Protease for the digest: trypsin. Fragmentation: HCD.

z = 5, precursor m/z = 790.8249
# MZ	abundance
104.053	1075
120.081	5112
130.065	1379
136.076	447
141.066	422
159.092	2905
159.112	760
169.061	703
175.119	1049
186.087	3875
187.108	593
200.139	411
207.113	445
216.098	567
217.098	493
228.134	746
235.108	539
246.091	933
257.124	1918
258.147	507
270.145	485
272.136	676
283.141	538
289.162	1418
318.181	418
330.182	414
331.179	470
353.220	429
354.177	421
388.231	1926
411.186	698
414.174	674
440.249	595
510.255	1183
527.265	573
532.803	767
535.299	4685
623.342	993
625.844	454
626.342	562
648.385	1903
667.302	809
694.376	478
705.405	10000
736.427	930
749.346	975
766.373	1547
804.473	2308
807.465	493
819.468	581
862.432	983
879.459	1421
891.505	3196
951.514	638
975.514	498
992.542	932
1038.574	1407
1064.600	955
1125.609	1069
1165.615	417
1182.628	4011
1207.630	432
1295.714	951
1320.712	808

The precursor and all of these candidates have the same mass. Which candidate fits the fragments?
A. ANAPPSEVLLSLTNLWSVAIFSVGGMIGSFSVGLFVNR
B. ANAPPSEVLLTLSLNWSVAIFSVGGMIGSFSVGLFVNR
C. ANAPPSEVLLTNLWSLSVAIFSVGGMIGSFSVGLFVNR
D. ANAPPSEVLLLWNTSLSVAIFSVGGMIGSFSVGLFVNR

The peptide is ANAPPSEVLLTNLWSLSVAIFSVGGMIGSFSVGLFVNR (C). Counting the matched b and y ions gives 19 for A, 19 for B, 21 for C and 19 for D.

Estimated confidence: 99%
Explained peaks:
- 175.119: y1
- 289.162: y2
- 388.231: y3
- 535.299: y4
- 648.385: y5
- 705.405: y6
- 804.473: y7
- 891.505: y8
- 1038.574: y9
- 1125.609: y10
- 1182.628: y11
- 1295.714: y12
- 186.087: b2
- 257.124: b3
- 354.177: b4
- 667.302: b7
- 766.373: b8
- 879.459: b9
- 992.542: b10
- 1207.630: b12
- 1320.712: b13
- 272.136: y2-NH3
- 169.061: b2-NH3
- 749.346: b8-NH3
- 862.432: b9-NH3
- 975.514: b10-NH3
- 159.112: int SV-CO
- 187.108: int SV
- 200.139: int NL-CO
- 207.113: int FS-CO
- 216.098: int TN
- 217.098: int FS-H2O
- 228.134: int NL
- 235.108: int FS
- 246.091: int GGM
- 258.147: int SVA
- 283.141: int NAP
- 318.181: int GLF
- 411.186: int PPSE
- 510.255: int PPSEV
- 623.342: int PPSEVL
- 104.053: imm. M
- 120.081: imm. F
- 159.092: imm. W